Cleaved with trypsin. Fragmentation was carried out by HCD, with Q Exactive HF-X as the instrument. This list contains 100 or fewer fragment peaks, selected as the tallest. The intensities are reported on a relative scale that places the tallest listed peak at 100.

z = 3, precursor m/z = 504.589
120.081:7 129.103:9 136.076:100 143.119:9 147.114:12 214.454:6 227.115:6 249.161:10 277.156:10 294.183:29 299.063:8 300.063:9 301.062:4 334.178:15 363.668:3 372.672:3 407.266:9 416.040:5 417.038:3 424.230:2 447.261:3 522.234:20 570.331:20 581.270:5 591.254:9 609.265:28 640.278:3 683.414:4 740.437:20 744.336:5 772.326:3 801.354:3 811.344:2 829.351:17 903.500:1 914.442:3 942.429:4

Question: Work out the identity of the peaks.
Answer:
ion	m/z
y1+	147.11
y2+	294.18
y3+	407.27
y4+	570.33
y5+	683.41
y6+	740.44
y7+	903.50
b4+	522.23
b5+	609.27
b6+	772.33
b7+	829.35
b8+	942.43
y1-H2O+	129.10
y2-NH3+	277.16
b2-NH3+	227.12
b5-H2O+	591.25
b7-H2O+	811.34
a5+	581.27
a6+	744.34
a7+	801.35
a8+	914.44
int. YGL	334.18
int. GLYI	447.26
F immonium	120.08
Y immonium	136.08

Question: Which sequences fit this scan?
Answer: SRYDSYGLYIFK - 99%

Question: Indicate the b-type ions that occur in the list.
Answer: b4, b5, b6, b7 and b8.

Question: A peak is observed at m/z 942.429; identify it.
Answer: m/z 942.429 represents b8+, namely the first 8 residues (SRYDSYGL), charge 1+.

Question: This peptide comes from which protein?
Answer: Histone H2B (PF3D7_1105100, Q8IIV1), residues 25 to 36.

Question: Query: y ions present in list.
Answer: y1, y2, y3, y4, y5, y6 and y7.